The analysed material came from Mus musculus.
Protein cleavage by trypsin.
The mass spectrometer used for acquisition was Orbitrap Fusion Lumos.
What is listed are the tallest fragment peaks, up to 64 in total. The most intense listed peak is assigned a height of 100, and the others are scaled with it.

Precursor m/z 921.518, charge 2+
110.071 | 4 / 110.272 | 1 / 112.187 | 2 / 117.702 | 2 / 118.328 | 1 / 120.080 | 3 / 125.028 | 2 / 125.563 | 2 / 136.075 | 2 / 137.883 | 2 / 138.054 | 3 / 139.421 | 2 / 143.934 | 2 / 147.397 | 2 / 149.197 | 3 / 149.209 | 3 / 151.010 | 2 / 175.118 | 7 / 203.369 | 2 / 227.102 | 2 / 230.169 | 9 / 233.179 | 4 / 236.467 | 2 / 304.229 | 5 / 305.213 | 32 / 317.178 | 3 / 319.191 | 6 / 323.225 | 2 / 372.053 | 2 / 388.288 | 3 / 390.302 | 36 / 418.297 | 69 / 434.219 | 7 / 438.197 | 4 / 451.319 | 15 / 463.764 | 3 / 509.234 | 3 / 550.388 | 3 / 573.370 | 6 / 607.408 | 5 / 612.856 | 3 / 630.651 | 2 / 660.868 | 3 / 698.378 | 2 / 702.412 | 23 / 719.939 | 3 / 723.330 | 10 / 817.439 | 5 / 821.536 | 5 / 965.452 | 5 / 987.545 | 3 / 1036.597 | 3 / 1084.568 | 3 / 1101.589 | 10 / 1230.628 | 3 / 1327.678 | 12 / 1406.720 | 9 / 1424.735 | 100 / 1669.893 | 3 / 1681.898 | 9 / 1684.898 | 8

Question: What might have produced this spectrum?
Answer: [TMTpro]-IPPENAVDEILTAR
Conf.: 99%

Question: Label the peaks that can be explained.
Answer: y1 at 175.118, internal-PE at 227.102, whole tag at 305.213, a1 at 390.302, b1 at 418.297, internal-PPEN at 438.197, internal-PPENA at 509.234, y5 at 573.370, y6 at 702.412, y7 at 817.439, y9 at 987.545, y10-NH3 at 1084.568, y10 at 1101.589, y11 at 1230.628, y12 at 1327.678, y13-H2O at 1406.720, y13 at 1424.735

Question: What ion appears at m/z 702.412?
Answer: The annotation at m/z 702.412 is y6, which stands for the last 6 residues (EILTAR), charge 1+.

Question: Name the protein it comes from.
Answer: Phosphoprotein associated with glycosphingolipid-enriched microdomains 1 (Pag1, Q3U1F9), residues 138 to 151.